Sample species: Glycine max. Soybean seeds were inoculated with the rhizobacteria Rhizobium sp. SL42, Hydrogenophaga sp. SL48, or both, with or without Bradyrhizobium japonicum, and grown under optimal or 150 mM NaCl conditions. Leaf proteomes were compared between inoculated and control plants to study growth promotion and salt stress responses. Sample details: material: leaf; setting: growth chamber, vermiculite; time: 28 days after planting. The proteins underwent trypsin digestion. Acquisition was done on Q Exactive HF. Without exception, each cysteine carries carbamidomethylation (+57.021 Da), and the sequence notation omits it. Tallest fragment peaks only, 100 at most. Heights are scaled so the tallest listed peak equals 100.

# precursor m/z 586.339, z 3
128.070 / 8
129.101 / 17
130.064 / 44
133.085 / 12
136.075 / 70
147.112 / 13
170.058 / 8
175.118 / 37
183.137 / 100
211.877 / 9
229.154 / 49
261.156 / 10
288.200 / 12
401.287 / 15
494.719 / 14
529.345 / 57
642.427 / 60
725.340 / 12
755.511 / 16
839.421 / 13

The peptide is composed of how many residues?
15 residues long.

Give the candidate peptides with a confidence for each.
  ISSHTIEAYLIQILR [very strong]

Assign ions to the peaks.
* 136.075 = imm Y
* 642.427 = y(5)
* 529.345 = y(4)
* 175.118 = y(1)
* 755.511 = y(6)
* 401.287 = y(3)
* 839.421 = b(8)
* 288.200 = y(2)